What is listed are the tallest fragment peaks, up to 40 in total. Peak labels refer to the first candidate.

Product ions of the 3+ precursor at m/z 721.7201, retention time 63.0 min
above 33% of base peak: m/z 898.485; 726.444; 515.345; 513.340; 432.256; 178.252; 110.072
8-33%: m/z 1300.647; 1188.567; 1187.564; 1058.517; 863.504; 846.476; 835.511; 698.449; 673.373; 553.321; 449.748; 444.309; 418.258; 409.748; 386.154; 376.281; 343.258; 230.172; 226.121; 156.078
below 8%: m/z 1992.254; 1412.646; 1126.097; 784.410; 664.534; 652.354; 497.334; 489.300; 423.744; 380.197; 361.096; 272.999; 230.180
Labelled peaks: imm(H) (110.072); internal PQ (226.121); cleaved tag (230.172); b1 (343.258); y1 (376.281); internal HIE (380.197); internal C[Carbamidomethyl]PQ (386.154); b6-NH3^2+ (423.744); b6^2+ (432.256); b2 (444.309); y5^2+ (449.748); b3-H2O (497.334); y2 (513.340); b3 (515.345); b8^2+ (553.321); y3 (673.373); a5 (698.449); b5 (726.444); y4-NH3 (784.410); a6 (835.511); b6-NH3 (846.476); b6 (863.504); y5 (898.485); y6 (1058.517); y7 (1187.564); y8 (1300.647)
First choice: [TMT6plex]-LTAPNHIEC[Carbamidomethyl]PQC[Carbamidomethyl]HK[TMT6plex] - 0.99
PTMs: a TMT 6/10/11-plex tag on the N-terminus, carbamidomethylation on C9, carbamidomethylation on C12 and a TMT 6/10/11-plex tag on K14; Chemical formula: C87[13C]8H153N25[15N]2O26S2; Precursor mass error: +11.7 ppm; Matched intensity: 78%; Bond coverage: 11 of 13; Protein: Large ribosomal subunit protein bL32 (rpmF, Q24U37); Location: 22-35; Taxon: Desulfitobacterium hafniense; Precursor neutral mass: 2162.138 Da

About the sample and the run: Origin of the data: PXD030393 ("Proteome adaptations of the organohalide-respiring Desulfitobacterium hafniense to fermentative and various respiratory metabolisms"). The sample was taken from Desulfitobacterium hafniense DCB-2. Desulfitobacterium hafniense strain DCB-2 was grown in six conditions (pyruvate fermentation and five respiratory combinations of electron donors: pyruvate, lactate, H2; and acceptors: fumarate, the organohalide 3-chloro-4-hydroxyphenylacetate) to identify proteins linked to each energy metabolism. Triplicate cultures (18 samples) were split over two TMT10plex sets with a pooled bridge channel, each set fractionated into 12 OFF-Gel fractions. Recorded for this sample: strain: DCB-2; material: cells; extract: OFF-Gel peptide fraction; fraction: 10. enzyme=trypsin. Fragmentation was carried out by HCD, with Orbitrap Fusion Lumos as the instrument.